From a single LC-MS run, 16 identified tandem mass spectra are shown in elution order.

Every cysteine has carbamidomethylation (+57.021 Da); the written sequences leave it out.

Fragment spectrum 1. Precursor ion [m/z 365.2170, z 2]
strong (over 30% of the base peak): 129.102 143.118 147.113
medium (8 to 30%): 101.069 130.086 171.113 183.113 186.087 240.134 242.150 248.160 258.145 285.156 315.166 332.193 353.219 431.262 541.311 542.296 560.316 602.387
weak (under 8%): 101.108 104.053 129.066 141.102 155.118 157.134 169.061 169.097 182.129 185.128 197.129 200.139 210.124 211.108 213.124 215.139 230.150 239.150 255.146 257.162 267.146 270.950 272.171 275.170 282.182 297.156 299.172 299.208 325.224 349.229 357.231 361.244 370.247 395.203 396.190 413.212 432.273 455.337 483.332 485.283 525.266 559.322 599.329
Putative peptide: GLQVGQK [99%]
Modified residues: none | Calculated mass: 728.4181 Da | Precursor neutral mass: 728.419 Da | Residues the ladder does not order: G1-L2
Assigned peaks:
101.108: immonium K
129.102: y1-18
130.086: y1-17
143.118: a2
147.113: y1
171.113: b2
186.087: internal GQ
242.150: internal LQ
257.162: y2-18
258.145: y2-17
275.170: y2
285.156: internal QVG
299.172: b3
315.166: y3-17
332.193: y3
413.212: internal QVGQ
431.262: y4
542.296: y5-17
559.322: y5
Another precursor seems to contribute: KGLAITK/2 at m/z 365.75, with y2 248.160, b3 299.208, y3 361.244, b4 370.247, b5 483.332, y6 602.387

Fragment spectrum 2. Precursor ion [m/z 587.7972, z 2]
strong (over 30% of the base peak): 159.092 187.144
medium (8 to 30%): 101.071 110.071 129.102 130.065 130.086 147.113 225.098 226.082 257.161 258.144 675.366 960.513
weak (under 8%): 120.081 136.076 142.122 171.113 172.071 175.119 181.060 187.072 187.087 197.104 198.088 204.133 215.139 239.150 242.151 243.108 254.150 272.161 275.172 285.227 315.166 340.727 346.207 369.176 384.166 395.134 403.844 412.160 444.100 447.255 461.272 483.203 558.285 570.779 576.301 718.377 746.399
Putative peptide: QNWAVETAQK [99%]
Modified residues: none | Calculated mass: 1173.5778 Da | Precursor neutral mass: 1173.580 Da | Residues the ladder does not order: Q1-N2
Assigned peaks:
101.071: a1
129.102: y1-18
130.086: y1-17
147.113: y1
159.092: immonium W
225.098: b2-18
226.082: b2-17
243.108: b2
257.161: y2-18
258.144: y2-17
275.172: y2
346.207: y3
412.160: b3-17
447.255: y4
483.203: b4-17
558.285: y5-18
576.301: y5
675.366: y6
746.399: y7

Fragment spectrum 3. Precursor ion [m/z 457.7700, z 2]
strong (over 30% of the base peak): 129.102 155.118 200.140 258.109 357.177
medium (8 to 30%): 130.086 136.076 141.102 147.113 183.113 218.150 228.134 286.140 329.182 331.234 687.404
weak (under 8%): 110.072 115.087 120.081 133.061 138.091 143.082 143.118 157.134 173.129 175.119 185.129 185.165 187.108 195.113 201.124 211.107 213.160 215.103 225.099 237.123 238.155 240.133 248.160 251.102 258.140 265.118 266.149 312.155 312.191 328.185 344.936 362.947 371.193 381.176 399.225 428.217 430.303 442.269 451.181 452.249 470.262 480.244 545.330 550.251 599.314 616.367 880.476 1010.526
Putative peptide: NIAADVIAK [99%]
Modified residues: none | Calculated mass: 913.5233 Da | Precursor neutral mass: 913.525 Da | Residues the ladder does not order: N1-I2
Assigned peaks:
129.102: y1-18
130.086: y1-17
147.113: y1
200.140: a2
201.124: y2-17
211.107: b2-17
218.150: y2
228.134: b2
258.109: internal AAD
286.140: internal ADV
328.185: internal DVI
331.234: y3
357.177: internal AADV
371.193: internal IAAD
399.225: internal ADVI
430.303: y4
545.330: y5
616.367: y6
687.404: y7

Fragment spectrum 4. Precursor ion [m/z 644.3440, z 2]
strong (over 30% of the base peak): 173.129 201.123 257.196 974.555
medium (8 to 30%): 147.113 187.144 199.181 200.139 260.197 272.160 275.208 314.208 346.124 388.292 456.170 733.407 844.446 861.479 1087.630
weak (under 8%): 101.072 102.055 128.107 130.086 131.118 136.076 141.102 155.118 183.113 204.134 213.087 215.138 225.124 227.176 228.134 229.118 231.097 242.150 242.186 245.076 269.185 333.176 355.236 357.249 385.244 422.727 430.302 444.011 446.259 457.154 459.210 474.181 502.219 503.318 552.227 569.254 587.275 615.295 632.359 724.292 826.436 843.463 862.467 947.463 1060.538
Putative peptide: NLLDEKEIEGK [90%]
Modified residues: none | Calculated mass: 1286.6718 Da | Precursor neutral mass: 1286.673 Da | Residues the ladder does not order: N1-L2, D4-E7
Assigned peaks:
102.055: immonium E
130.086: y1-17
147.113: y1
200.139: a2
204.134: y2
228.134: b2
333.176: y3
446.259: y4
947.463: y8
1060.538: y9
Another precursor seems to contribute: SIILQTEDLKK/2 at m/z 644.38, with b2 201.123, y2 275.208, b3 314.208, y3 388.292, y4 503.318, y5 632.359, y6 733.407, y9 1087.630

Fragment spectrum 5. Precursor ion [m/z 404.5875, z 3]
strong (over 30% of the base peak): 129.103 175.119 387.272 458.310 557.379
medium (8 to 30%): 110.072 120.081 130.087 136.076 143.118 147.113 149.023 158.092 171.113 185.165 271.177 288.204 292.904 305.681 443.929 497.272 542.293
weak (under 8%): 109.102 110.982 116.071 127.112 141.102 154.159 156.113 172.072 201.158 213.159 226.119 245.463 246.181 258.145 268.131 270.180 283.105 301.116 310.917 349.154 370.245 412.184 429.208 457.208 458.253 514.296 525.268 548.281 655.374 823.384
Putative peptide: IKENGIVAVIR [98%]
Modified residues: none | Calculated mass: 1210.7398 Da | Precursor neutral mass: 1210.741 Da | Residues the ladder does not order: I1-G5
Assigned peaks:
143.118: internal GI-28
158.092: y1-17
171.113: internal GI
172.072: internal NG
175.119: y1
185.165: internal IV-28
213.159: internal IV
258.145: internal KE
270.180: internal GIV
271.177: y2-17
283.105: internal ENG-18
288.204: y2
301.116: internal ENG
370.245: y3-17
387.272: y3
429.208: internal KENG
458.310: y4
514.296: a5
525.268: b5-17
542.293: b5
557.379: y5
655.374: b6

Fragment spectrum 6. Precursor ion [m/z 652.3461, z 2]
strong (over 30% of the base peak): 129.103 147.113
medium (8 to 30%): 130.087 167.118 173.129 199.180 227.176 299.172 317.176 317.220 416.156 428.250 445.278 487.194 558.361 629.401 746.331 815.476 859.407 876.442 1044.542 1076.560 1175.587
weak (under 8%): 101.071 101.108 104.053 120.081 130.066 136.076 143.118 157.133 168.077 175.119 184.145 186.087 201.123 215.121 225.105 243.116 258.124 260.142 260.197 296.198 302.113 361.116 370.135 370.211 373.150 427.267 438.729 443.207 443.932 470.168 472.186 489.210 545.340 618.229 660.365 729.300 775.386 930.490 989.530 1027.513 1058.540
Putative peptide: KMNDWAIQGIK [99%]
Modified residues: none | Calculated mass: 1302.6754 Da | Precursor neutral mass: 1302.678 Da | Residues the ladder does not order: none
Assigned peaks:
101.071: immonium Q
101.108: a1
104.053: immonium M
129.103: y1-18
130.087: y1-17
147.113: y1
243.116: b2-17
260.142: b2
260.197: y2
299.172: internal IQG
317.220: y3
361.116: internal MND
370.211: internal AIQG
373.150: internal DWA
416.156: internal NDW
427.267: y4-18
428.250: y4-17
445.278: y4
472.186: b4-17
487.194: internal NDWA
489.210: b4
558.361: y5
629.401: y6
729.300: b6-17
746.331: b6
815.476: y7
859.407: b7
930.490: y8
1027.513: y9-17
1044.542: y9
1175.587: y10

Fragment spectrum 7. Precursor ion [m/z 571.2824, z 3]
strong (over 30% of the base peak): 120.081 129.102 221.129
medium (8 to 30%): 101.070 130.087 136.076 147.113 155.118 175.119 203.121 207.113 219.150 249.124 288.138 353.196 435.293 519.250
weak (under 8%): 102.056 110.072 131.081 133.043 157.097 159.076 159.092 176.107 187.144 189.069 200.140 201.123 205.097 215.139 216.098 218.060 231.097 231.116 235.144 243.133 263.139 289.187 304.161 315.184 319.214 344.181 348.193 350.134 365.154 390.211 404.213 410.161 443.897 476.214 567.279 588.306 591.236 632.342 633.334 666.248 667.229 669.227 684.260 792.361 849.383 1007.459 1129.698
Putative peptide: VYTELVSAGCIESQR [99%]
Modified residues: only the fixed ones | Calculated mass: 1710.8247 Da | Precursor neutral mass: 1710.825 Da | Residues the ladder does not order: V1-Y2, T3-V6, S7-A8, S13-Q14
Assigned peaks:
101.070: immonium Q
102.056: immonium E
133.043: immonium C(cam)
136.076: immonium Y
175.119: y1
235.144: a2
263.139: b2
390.211: y3
519.250: y4
588.306: b5-18
632.342: y5
792.361: y6
849.383: y7
1007.459: y9

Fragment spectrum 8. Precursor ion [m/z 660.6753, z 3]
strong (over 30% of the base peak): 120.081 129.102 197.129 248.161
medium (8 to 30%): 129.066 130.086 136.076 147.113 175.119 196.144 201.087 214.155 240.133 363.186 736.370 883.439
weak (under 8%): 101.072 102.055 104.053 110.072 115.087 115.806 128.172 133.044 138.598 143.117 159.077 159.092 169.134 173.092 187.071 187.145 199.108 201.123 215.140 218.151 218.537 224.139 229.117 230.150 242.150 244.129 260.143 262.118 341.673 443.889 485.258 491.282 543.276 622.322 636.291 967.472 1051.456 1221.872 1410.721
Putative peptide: QIAEKLDADIFNMKDTK [99%]
Modified residues: none | Calculated mass: 1979.0034 Da | Precursor neutral mass: 1979.004 Da | Residues the ladder does not order: Q1-I2, A3-I10
Assigned peaks:
101.072: a1
102.055: immonium E
104.053: immonium M
120.081: immonium F
129.102: y1-18
130.086: y1-17
147.113: y1
159.077: internal DA-28
173.092: y3-18(2+)
187.071: internal DA
201.087: internal AE
201.123: internal LD-28
214.155: a2
224.139: b2-18
229.117: internal LD
230.150: y2-18
242.150: b2
244.129: internal KD
248.161: y2
260.143: internal MK
262.118: internal FN
363.186: y3
491.282: y4
622.322: y5
736.370: y6
883.439: y7
967.472: b9-17

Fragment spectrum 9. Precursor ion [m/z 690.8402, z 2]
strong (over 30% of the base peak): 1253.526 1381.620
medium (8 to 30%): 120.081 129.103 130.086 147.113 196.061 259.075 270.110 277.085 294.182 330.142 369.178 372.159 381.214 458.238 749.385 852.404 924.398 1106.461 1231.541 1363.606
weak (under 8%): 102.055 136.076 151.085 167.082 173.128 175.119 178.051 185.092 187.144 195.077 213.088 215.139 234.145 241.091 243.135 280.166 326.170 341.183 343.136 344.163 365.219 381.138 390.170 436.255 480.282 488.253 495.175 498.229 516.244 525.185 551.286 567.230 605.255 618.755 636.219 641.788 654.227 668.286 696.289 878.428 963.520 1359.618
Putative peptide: EM[+15.9949]LLEPGDVFSK [99%]
Modified residues: oxidation on M2 | Calculated mass: 1379.6643 Da | Precursor neutral mass: 1379.666 Da | Residues the ladder does not order: E1-M2, P6-D8
Assigned peaks:
102.055: a1
120.081: immonium F
129.103: y1-18
130.086: y1-17
147.113: y1
213.088: b2-64
234.145: y2
259.075: b2-18
270.110: internal PGD
277.085: b2
326.170: b3-64
369.178: internal PGDV
372.159: b3-18
381.214: y3
390.170: b3
480.282: y4
516.244: internal PGDVF
749.385: y7
878.428: y8

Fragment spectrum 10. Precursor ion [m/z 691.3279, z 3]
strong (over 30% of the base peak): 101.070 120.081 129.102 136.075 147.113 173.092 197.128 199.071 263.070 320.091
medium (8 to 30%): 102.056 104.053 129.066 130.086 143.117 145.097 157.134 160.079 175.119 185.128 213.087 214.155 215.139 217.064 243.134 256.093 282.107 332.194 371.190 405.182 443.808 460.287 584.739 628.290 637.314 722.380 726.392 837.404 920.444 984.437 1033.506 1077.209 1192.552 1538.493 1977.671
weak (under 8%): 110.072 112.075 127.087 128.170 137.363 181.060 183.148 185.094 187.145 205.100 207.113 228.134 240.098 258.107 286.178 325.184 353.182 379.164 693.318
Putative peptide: M[+15.9949]DGITALEQIM[+15.9949]DFDKNAK [90%]
Modified residues: oxidation on M1 and oxidation on M11 | Calculated mass: 2070.9602 Da | Precursor neutral mass: 2070.962 Da | Residues the ladder does not order: M1-D2, I4-I10, F13-D14, N16-A17
Assigned peaks:
101.070: immonium Q
102.056: immonium E
104.053: immonium M
120.081: immonium F
129.102: y1-18
130.086: y1-17
147.113: y1
199.071: b2-64
256.093: b3-64
263.070: b2
286.178: internal ITA
320.091: b3
332.194: y3
353.182: y6-17(2+)
371.190: internal LEQ
460.287: y4
722.380: y6
837.404: y7
920.444: y8-64
984.437: y8

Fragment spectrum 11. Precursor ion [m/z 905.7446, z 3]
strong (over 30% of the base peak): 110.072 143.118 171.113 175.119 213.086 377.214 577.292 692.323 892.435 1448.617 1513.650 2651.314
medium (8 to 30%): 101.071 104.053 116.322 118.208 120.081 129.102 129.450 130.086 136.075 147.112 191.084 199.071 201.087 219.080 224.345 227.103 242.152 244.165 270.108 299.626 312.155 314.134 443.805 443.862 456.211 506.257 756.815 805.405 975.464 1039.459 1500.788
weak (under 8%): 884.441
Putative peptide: GLESVSAEISMVPDTCM[+15.9949]SLDAETTR [90%]
Modified residues: oxidation on M17 | Calculated mass: 2714.2085 Da | Precursor neutral mass: 2714.212 Da | Residues the ladder does not order: G1-L2, E3-V12, P13-M17
Assigned peaks:
104.053: immonium M
143.118: a2
171.113: b2
175.119: y1
191.084: internal SM-28
201.087: internal AE
213.086: internal PD
219.080: internal SM
312.155: internal VPD
314.134: internal PDT
377.214: y3
506.257: y4
577.292: y5
692.323: y6
756.815: y13(2+)
805.405: y7
892.435: y8

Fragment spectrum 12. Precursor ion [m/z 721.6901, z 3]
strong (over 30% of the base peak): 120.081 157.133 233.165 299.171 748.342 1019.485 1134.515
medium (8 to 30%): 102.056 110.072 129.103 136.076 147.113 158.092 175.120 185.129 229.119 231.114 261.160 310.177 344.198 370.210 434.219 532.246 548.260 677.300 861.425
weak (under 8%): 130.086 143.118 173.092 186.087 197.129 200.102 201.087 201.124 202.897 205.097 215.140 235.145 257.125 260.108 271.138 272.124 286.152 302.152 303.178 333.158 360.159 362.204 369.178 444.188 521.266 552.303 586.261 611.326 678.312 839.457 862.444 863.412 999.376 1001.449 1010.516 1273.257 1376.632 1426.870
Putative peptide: AINAFGAAAEIDGTLAENMQR [99%]
Modified residues: none | Calculated mass: 2162.0426 Da | Precursor neutral mass: 2162.048 Da | Residues the ladder does not order: A1-I2, F5-A9, E10-I11, G13-T14
Assigned peaks:
102.056: immonium E
120.081: immonium F
157.133: a2
158.092: y1-17
173.092: internal AE-28
175.120: y1
185.129: b2
186.087: internal NA
197.129: internal TL-18
200.102: internal GAA
201.087: internal AE
201.124: internal ID-28
205.097: internal FG
215.140: internal TL
229.119: internal ID
260.108: internal MQ
271.138: internal GAAA
272.124: internal AAE
286.152: y2-17
299.171: b3
303.178: y2
333.158: internal NAF
370.210: b4
434.219: y3
548.260: y4
677.300: y5
748.342: y6
861.425: y7
1019.485: y9
1134.515: y10
1376.632: y12

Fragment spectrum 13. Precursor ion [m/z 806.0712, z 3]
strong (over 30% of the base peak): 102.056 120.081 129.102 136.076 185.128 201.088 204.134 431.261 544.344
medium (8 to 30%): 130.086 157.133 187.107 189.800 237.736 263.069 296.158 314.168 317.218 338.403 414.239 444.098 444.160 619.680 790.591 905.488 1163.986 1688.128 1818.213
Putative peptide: LAEAEQAIADGAEEIDM[+15.9949]VINIGK [90%]
Modified residues: oxidation on M17 | Calculated mass: 2415.1839 Da | Precursor neutral mass: 2415.192 Da | Residues the ladder does not order: L1-A2, A4-V18, G22-K23
Assigned peaks:
102.056: immonium E
129.102: y1-18
130.086: y1-17
157.133: a2
185.128: b2
187.107: y2-17
201.088: internal AE
204.134: y2
263.069: internal DM[+15.9949]
296.158: b3-18
314.168: b3
317.218: y3
414.239: y4-17
431.261: y4
544.344: y5

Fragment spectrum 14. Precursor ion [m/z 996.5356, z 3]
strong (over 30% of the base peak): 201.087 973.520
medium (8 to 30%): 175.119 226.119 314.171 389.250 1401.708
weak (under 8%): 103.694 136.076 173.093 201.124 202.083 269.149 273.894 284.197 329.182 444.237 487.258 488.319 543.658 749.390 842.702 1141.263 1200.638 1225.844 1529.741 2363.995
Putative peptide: AELLGLGQSLIYSIQNSNIPQMEVTLR [90%]
Modified residues: none | Calculated mass: 2986.5798 Da | Precursor neutral mass: 2986.585 Da | Residues the ladder does not order: A1-E2, L4-Q15, N16-S17, N18-I19, P20-E23, T25-L26
Assigned peaks:
136.076: immonium Y
173.093: a2
175.119: y1
201.087: b2
201.124: internal SL
202.083: internal NS
226.119: internal PQ
284.197: internal LLG
314.171: b3
329.182: internal QSL
389.250: y3
487.258: y8(2+)
488.319: y4
973.520: y8
1200.638: y10
1401.708: y12

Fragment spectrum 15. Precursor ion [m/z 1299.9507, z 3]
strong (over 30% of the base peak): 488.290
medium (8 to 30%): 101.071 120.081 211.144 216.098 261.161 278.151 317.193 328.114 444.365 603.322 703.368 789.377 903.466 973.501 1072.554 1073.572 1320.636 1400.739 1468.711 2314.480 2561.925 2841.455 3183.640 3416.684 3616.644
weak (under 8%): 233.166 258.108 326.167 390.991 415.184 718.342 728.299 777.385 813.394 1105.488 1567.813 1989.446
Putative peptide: DGGM[+15.9949]ITHITYPDDFMSQQETTISQIVALADDPLMK [90%]
Modified residues: oxidation on M4 | Calculated mass: 3896.8158 Da | Precursor neutral mass: 3896.830 Da | Residues the ladder does not order: D1-H7, I8-Y10, P11-I22, S23-I25, A27-L28, P32-L33, M34-K35
Assigned peaks:
101.071: immonium Q
120.081: immonium F
211.144: internal PL
216.098: internal SQ
258.108: internal QE
278.151: y2
326.167: internal DPL
328.114: internal PDD
488.290: y4
603.322: y5
718.342: y6
728.299: b7
777.385: b8-64
789.377: y7
973.501: y9
1072.554: y10
1105.488: b10
1400.739: y13

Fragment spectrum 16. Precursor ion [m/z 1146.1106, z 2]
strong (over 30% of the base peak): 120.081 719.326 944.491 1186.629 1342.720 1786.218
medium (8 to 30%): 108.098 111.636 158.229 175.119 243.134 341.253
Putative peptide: ELFAFEVIGVLEPTNNPFVR [90%]
Modified residues: none | Calculated mass: 2290.1998 Da | Precursor neutral mass: 2290.207 Da | Residues the ladder does not order: E1-L2, F3-I8, G9-V10, L11-E12, P13-V19
Assigned peaks:
120.081: immonium F
175.119: y1
243.134: b2
719.326: b6-18
944.491: y8
1186.629: y10
1342.720: y12

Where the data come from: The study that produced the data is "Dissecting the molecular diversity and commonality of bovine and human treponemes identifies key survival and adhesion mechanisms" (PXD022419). Sample conditions: material: cell pellet. Cleavage enzyme: trypsin. Instrument = Q Exactive.